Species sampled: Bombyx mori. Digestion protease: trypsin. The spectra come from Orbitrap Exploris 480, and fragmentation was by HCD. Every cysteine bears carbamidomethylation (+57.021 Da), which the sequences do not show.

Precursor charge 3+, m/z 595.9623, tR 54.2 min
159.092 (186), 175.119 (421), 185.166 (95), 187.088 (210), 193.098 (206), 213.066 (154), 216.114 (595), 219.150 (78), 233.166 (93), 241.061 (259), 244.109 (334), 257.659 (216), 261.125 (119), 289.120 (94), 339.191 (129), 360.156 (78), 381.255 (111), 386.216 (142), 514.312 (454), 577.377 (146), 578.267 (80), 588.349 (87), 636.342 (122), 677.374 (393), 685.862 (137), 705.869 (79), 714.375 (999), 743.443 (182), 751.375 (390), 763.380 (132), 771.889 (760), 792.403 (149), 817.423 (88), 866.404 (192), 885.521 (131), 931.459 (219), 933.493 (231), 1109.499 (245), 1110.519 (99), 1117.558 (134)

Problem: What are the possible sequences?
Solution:
- GWDGPRPLDDYPNKR - 0.99

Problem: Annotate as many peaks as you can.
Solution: imm W at 159.092, y1 at 175.119, a2 at 216.114, b2 at 244.109, y4++ at 257.659, internal YP at 261.125, y5++ at 339.191, y4 at 514.312, y5 at 677.374, y11++ at 685.862, y12-NH3++ at 705.869, y12++ at 714.375, y13-NH3++ at 763.380, y13++ at 771.889, y6 at 792.403, b10 at 1109.499, y9 at 1117.558

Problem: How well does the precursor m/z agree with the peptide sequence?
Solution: The mass error is +3.2 ppm, as the calculated m/z is 595.9604.

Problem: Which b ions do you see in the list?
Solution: b2 and b10.